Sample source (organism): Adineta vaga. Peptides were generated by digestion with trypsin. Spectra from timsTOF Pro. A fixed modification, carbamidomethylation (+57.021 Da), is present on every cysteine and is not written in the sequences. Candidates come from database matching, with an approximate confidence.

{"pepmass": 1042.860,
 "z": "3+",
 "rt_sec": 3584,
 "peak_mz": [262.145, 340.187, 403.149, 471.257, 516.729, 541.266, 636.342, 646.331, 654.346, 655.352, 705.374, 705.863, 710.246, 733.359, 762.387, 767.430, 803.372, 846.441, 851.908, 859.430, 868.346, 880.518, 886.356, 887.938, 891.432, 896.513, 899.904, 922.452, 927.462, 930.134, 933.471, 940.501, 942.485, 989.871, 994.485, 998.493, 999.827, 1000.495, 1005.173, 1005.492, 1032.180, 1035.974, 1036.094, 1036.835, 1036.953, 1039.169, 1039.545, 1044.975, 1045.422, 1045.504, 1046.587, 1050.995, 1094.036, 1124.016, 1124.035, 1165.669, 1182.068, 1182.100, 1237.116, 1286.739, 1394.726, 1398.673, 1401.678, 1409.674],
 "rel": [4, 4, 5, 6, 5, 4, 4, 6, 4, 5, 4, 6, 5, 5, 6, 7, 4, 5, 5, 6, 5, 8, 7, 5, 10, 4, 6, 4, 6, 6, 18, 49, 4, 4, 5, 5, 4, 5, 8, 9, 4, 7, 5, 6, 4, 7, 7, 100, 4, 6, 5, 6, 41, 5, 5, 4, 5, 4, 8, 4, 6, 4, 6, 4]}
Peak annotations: 340.187 b3, 541.266 b5, 636.342 b6-18, 654.346 b6, 705.374 y12^2, 762.387 y13^2, 767.430 b7, 859.430 b15^2, 880.518 b8, 940.501 y7, 1094.036 b20^2, 1124.035 y19^2, 1237.116 y21^2
Hits: {"IPENSIILFHACAHNPTGVDPRPEQWK": "90%"}
Theoretical neutral mass: 3125.5505 Da; Residues the ladder does not order: I1-E3, N4-S5, F9-H14, P16-D20, P21-K27